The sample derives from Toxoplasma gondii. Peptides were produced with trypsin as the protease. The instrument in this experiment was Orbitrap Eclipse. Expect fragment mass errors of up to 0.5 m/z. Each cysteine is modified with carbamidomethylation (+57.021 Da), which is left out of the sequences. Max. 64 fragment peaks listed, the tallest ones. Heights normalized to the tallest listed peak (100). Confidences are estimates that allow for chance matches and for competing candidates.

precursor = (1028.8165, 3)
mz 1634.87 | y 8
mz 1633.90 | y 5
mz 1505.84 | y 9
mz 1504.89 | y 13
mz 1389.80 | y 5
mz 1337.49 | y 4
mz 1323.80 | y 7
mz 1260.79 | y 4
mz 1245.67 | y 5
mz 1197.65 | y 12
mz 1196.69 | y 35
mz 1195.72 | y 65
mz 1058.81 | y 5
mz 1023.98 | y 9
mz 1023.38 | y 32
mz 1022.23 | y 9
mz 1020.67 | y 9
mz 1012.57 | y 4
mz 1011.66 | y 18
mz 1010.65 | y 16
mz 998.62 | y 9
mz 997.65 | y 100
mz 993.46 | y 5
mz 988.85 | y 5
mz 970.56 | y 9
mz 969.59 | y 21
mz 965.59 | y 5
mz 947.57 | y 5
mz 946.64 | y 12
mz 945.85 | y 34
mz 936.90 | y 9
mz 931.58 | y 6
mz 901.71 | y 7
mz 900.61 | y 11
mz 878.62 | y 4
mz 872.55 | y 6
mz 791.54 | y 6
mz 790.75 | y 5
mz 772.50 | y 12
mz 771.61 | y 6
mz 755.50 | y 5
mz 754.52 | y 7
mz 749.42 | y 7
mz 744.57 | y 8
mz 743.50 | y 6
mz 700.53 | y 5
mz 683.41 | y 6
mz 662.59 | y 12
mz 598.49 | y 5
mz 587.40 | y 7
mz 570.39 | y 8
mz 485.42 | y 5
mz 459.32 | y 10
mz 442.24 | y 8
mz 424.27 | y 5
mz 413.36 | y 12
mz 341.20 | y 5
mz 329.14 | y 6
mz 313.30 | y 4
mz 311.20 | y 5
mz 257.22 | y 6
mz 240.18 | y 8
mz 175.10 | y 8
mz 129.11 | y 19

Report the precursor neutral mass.
M = (m/z − 1.00728) × 3 = 3083.428 Da.

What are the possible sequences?
- RTAEQSVQCSLEDEKKPEPETNDTHR (0.99)

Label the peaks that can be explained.
y3 (413.36); y6 (743.50); y8 (969.59); y8²⁺ (485.42); y10 (1195.72); y10²⁺ (598.49); y11 (1323.80); y11²⁺ (662.59); b7 (772.50); b8 (900.61); b11 (1260.79); b12 (1389.80); b13 (1504.89); b14 (1633.90); b16²⁺ (945.85); b18²⁺ (1058.81); b2-H2O (240.18); b7-H2O (754.52); a7 or b13-NH3²⁺ (744.57); b8 isotope (901.71); y8 isotope (970.56); y10 isotope (1196.69); b13 isotope (1505.84)

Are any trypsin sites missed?
The peptide has 2, after R1 and K15.

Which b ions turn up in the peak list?
b7, b8, b11, b12, b13, b14, b16 and b18.